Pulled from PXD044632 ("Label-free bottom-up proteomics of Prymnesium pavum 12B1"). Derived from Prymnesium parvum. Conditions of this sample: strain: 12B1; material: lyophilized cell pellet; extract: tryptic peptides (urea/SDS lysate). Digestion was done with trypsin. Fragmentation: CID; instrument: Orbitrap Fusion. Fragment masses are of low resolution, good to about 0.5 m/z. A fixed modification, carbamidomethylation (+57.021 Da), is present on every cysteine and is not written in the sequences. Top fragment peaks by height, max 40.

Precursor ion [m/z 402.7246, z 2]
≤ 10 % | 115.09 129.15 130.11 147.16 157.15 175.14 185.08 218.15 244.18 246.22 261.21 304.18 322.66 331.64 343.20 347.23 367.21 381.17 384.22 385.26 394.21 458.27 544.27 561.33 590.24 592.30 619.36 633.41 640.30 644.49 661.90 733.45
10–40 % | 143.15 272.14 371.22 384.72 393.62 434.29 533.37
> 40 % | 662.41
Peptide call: AAEVSTVK
Assignment confidence: near certain, 99%
Calculated mass: 803.4389 Da | Error: -5.3 ppm | Intensity explained: 79% | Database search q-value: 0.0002 | Source protein: fructose-bisphosphate aldolase (AB1Y20_009884, A0AB34K6M5) | Residues: 394-401 | Precursor neutral mass: 803.435 Da
Peak assignments: 115.09 = a2+, 129.15 = y1-H2O+, 130.11 = y1-NH3+, 143.15 = b2+, 147.16 = y1+, 244.18 = a3+, 246.22 = y2+, 272.14 = b3+, 331.64 = y6++, 343.20 = a4+, 347.23 = y3+, 367.21 = y7++, 371.22 = b4+, 393.62 = parent-H2O++, 434.29 = y4+, 458.27 = b5+, 533.37 = y5+, 640.30 = b7-H2O+, 644.49 = y6-H2O+, 662.41 = y6+, 733.45 = y7+